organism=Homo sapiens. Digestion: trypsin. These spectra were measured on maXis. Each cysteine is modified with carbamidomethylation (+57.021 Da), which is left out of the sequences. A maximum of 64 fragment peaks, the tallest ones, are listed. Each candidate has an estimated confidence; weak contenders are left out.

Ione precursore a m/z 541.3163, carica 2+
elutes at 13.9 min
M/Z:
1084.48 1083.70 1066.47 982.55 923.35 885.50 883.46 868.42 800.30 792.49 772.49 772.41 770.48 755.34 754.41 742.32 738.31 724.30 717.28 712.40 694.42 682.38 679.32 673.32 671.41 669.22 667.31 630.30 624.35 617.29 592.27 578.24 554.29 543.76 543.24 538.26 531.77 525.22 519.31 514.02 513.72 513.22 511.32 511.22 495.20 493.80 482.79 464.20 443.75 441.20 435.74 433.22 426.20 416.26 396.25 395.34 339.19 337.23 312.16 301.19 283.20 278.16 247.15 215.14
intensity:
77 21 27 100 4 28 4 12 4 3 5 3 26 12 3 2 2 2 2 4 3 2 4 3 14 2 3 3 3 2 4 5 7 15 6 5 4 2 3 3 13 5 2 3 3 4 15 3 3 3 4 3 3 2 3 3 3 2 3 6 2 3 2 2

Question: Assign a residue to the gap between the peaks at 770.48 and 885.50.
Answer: Spacing 115.02 -> aspartate (D), residue mass 115.03.

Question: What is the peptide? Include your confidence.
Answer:
- VPDVEIKGPK, 99%

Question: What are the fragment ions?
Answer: y(3) (301.19), y(6) (671.41), y(7) (770.48), y(8) (885.50), y(9) (982.55), b(3) (312.16), y(9)-H2O 2+ (482.79), internal PDVE (441.20), internal PDVEI (554.29)